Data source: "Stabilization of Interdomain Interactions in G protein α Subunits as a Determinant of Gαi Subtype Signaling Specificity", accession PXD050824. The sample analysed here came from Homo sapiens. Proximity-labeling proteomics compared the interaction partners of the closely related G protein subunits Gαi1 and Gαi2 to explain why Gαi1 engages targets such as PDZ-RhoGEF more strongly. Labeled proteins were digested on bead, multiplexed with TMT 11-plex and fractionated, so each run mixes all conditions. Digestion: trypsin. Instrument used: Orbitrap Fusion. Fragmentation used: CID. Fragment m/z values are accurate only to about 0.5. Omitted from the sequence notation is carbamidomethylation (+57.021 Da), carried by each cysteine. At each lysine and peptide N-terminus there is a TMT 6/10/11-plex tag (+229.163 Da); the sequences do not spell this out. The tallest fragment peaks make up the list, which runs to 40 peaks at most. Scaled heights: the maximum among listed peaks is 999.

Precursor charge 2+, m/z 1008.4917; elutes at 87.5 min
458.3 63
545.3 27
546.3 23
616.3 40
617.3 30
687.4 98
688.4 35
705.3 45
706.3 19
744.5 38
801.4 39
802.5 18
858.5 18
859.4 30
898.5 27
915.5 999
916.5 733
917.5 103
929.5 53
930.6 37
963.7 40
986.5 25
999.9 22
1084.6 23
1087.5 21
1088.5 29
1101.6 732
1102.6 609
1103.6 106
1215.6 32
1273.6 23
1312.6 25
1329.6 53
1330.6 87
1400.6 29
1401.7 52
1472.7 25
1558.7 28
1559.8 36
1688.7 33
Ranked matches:
1. VESAAGGGAGDPLGGACAGGR (prob. 0.99)
Molecular formula: C78[13C]4H135N26[15N]O30S
Mass error: -0.2 ppm
Bonds covered: 11 of 20
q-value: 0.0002
Protein match: SH2 domain-containing adapter protein B (SHB, Q15464)
Species: Homo sapiens
Precursor neutral mass: 2014.969 Da
Order not fixed by the main ion series: V1-E2, P12-L13, G14-R21
Peak annotations:
915.5: y(10)
916.5: y(10) isotope
1101.6: b(11)
1102.6: b(11) isotope
687.4: b(5)
458.3: b(2)
929.5: b(9)
1329.6: y(16)
705.3: y(8)
616.3: b(4)
744.5: b(6)
930.6: b(9) isotope
1215.6: y(14)
1400.6: y(17)
1558.7: y(19)
545.3: b(3)
898.5: y(10)-NH3
1312.6: y(16)-NH3
986.5: b(10)
1087.5: y(12)
706.3: y(8) isotope
858.5: b(8)